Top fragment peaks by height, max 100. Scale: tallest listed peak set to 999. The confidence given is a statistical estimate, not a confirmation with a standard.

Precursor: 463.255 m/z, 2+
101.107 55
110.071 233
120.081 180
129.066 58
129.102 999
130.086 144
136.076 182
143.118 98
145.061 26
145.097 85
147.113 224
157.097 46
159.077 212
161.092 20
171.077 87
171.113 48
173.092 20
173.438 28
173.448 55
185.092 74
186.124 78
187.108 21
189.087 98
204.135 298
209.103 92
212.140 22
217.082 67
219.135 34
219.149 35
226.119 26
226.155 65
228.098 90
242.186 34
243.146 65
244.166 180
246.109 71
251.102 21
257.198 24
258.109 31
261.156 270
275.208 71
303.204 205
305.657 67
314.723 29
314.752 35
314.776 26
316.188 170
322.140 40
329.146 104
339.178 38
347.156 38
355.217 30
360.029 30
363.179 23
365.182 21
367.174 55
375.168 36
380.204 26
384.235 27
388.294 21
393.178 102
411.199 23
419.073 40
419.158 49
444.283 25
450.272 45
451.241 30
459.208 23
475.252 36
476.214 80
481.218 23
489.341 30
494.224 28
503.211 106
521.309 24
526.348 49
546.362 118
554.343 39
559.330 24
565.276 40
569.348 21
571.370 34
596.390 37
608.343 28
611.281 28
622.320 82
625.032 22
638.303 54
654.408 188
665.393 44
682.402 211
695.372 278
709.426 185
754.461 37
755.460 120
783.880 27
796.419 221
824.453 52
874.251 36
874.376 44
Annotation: 101.107 (immonium K), 129.102 (y1-H2O), 130.086 (y1-NH3), 136.076 (immonium Y), 147.113 (y1), 189.087 (a2), 217.082 (b2), 257.198 (y2-H2O), 275.208 (y2), 355.217 (y6^2), 388.294 (y3), 419.158 (b4-H2O), 489.341 (y4), 546.362 (y5), 709.426 (y6), 824.453 (y7)
Suggested sequence: TDYGTIKK (prob. 99%)
Chemical formula: C41H68N10O14; Intensity explained: 28%; Organism: Homo sapiens; Precursor neutral mass: 924.495 Da
Likely interfering peptide: KTSSAFVGK [z=2] - 204.135 (y2), 303.204 (y3), 450.272 (y4), 475.252 (b5), 521.309 (y5), 608.343 (y6), 622.320 (b6), 695.372 (y7), 796.419 (y8)

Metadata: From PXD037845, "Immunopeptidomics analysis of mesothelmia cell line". Origin (species): Homo sapiens. The experiment did not involve protease digestion of the sample. Instrument | Orbitrap Fusion.